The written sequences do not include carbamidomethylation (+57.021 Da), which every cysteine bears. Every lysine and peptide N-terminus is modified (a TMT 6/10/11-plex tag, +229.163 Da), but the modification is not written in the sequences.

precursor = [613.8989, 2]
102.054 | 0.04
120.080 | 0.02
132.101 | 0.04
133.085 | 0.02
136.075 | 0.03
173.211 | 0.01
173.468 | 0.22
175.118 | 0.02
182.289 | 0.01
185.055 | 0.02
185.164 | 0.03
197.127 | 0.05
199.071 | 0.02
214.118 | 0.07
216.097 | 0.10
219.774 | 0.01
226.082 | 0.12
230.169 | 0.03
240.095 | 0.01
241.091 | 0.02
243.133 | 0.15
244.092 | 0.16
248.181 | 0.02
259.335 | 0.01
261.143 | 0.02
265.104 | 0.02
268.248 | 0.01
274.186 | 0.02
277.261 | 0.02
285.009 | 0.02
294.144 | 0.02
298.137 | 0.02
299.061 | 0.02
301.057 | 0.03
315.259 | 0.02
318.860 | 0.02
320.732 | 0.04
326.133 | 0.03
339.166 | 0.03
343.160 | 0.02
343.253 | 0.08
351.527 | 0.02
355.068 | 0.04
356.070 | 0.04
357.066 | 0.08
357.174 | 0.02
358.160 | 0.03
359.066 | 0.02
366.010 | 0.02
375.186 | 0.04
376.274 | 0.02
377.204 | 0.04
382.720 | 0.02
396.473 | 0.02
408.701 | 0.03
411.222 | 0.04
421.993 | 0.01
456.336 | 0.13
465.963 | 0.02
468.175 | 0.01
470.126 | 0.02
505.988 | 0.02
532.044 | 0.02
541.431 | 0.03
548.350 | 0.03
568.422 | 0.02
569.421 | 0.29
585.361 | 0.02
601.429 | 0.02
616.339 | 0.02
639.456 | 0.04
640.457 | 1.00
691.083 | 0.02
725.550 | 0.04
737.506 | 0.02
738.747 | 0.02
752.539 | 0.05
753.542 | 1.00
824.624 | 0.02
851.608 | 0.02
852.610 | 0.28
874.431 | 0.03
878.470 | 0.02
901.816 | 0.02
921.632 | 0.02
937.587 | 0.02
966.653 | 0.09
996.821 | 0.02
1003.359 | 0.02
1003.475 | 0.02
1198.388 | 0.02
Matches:
* ILIALVNEL (0.99)
Modifications: only the fixed ones
Calculated monoisotopic mass: 1225.7849 Da
Intensity explained: 68%
Backbone bonds with an ion: 8 of 8
Protein's organism: Chaetomium thermophilum
Specificity: one end was not made by the enzyme
Fragment ions: E immonium (102.054), y1 (132.101), internal VN (214.118), internal NE-CO (216.097), internal NE-H2O (226.082), whole tag (230.169), y2-H2O (243.133), internal NE (244.092), y2 (261.143), a1 (315.259), internal VNE (343.160), b1 (343.253), y3-H2O (357.174), y3-NH3 (358.160), y3 (375.186), b2 (456.336), a3 (541.431), b3 (569.421), b4 (640.457), a5 (725.550), b5 (753.542), b6 (852.610), b7 (966.653)

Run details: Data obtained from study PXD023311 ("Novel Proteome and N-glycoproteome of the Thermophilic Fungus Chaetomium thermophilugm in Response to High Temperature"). The specimen is from Thermochaetoides thermophila. Sample details: strain: CGMCC 3.17990; material: mycelium; medium: CCM medium; time: 3 days growth; temperature: 30, 50 and 55 °C mixed in one TMT set; fraction: 2. Protease for the digest: trypsin. Note that the data were acquired on Q Exactive Plus with HCD fragmentation.